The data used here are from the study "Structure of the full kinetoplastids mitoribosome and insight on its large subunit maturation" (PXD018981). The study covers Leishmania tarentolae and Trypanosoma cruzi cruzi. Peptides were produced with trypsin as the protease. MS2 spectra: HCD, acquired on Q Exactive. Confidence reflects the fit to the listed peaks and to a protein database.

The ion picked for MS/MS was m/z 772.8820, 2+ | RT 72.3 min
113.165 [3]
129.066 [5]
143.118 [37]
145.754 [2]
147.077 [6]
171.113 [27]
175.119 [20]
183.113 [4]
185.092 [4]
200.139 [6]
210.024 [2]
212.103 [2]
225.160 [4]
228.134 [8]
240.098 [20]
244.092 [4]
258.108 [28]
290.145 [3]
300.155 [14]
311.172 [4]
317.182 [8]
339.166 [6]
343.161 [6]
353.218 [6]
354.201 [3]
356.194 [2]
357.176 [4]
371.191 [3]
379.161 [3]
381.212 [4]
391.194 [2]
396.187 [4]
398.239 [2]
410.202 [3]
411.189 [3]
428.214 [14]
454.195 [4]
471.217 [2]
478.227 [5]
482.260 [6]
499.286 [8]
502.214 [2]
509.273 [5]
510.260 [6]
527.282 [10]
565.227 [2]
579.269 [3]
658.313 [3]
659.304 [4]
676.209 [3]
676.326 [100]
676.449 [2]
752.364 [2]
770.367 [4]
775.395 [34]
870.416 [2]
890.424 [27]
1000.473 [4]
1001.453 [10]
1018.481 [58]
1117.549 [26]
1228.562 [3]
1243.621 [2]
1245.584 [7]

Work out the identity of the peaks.
y1 +R (175.119) | y2 +D (290.145) | y3 +T (391.194) | y4 +S (478.227) | y5 +T (579.269) | y6 +P (676.326) | y7 +V (775.395) | y8 +D (890.424) | y9 +Q (1018.481) | y10 +V (1117.549) | b2 +GL (171.113) | b3 +E (300.155) | b4 +Q (428.214) | b5 +V (527.282) | b7 +QD (770.367) | y6-H2O (658.313) | y6-NH3 (659.304) | y9-H2O (1000.473) | y9-NH3 (1001.453) | b4-H2O (410.202) | b4-NH3 (411.189) | b5-H2O (509.273) | b5-NH3 (510.260) | b7-H2O (752.364) | a2 (143.118) | a5 (499.286) | internal QV-CO (200.139) | internal QV (228.134) | internal EQ-H2O (240.098) | internal QD (244.092) | internal EQ (258.108) | internal EQV-H2O (339.166) | internal VQD (343.161) | internal QVQ (356.194) | internal EQV (357.176) | internal LEQ (371.191) | internal QVQD (471.217) | internal PTSTD (502.214)

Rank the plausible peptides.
{"GLEQVQDVPTSTDR": 0.99}